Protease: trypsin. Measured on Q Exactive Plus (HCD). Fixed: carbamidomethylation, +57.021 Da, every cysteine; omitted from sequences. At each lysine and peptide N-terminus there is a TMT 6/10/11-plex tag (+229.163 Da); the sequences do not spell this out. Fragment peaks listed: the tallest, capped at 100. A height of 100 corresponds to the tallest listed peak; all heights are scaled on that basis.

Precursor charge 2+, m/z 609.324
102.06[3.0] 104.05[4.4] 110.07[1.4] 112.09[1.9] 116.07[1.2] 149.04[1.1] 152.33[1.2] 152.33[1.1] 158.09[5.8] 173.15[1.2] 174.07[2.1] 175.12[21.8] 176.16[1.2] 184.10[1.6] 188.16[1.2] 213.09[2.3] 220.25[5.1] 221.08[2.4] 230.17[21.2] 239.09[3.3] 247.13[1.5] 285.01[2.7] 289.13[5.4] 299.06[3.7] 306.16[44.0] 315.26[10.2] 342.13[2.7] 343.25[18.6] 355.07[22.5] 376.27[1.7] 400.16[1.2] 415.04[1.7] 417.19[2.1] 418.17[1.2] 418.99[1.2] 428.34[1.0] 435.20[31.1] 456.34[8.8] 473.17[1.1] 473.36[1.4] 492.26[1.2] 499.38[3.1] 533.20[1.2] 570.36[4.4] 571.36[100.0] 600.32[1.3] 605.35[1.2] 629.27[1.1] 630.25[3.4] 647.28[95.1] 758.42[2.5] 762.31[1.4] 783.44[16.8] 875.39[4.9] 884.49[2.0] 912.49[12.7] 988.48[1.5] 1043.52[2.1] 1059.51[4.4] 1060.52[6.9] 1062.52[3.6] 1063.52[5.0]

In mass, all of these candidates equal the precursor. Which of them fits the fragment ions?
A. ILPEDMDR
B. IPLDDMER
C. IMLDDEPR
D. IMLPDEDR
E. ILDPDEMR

E

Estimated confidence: near certain, 99%
Assigned peaks:
- 102.06: imm. E
- 104.05: imm. M
- 112.09: imm. R-NH3
- 158.09: y1-NH3
- 175.12: y1
- 213.09: internal DP
- 230.17: whole tag
- 289.13: y2-NH3
- 306.16: y2
- 315.26: a1
- 342.13: internal PDE
- 343.25: b1
- 417.19: y3-H2O
- 418.17: y3-NH3
- 428.34: a2
- 435.20: y3
- 456.34: b2
- 473.17: internal PDEM
- 533.20: y4-NH3
- 571.36: b3
- 600.32: precursor-H2O++
- 629.27: y5-H2O
- 630.25: y5-NH3
- 647.28: y5
- 762.31: y6
- 783.44: b5
- 875.39: y7
- 884.49: a6
- 912.49: b6
- 1043.52: b7